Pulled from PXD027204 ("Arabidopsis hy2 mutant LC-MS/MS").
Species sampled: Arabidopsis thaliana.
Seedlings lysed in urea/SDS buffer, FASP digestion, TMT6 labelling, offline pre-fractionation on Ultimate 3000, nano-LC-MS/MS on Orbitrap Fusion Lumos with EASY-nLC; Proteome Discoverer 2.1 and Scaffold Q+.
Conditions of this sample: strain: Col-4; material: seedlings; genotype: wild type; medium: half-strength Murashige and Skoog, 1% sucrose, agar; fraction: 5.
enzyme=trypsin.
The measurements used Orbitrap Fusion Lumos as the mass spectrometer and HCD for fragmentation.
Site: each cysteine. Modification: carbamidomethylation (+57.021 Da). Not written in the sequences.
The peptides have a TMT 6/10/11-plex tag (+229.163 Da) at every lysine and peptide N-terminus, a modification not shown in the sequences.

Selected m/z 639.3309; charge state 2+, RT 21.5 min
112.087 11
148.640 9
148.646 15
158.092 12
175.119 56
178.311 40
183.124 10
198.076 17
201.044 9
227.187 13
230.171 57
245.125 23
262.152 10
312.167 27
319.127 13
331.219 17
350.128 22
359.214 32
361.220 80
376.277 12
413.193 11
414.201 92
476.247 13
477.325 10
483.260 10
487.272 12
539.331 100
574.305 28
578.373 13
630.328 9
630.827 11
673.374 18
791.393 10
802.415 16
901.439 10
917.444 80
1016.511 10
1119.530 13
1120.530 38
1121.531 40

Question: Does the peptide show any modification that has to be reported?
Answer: No, nothing to report.

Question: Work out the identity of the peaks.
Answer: y_1 175.119, y_2 262.152, y_3 361.220, y_4 476.247, y_7 791.393, b_1 359.214, b_2 487.272, b_3 574.305, b_4 673.374, b_5 802.415, b_6 917.444, b_7 1016.511, y_1-NH3 158.092, y_2-NH3 245.125, y_8-H2O 901.439, a_1 331.219, p-H2O²⁺ 630.328, immonium R-NH3 112.087, whole tag 230.171, p-H2O²⁺+i 630.827

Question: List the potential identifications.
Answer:
1. EQSVEDVSR (prob. 0.99)

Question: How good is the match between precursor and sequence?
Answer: Referenced to the computed m/z of 639.3304, the error is +0.8 ppm.

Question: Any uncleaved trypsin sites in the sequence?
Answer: Zero missed sites.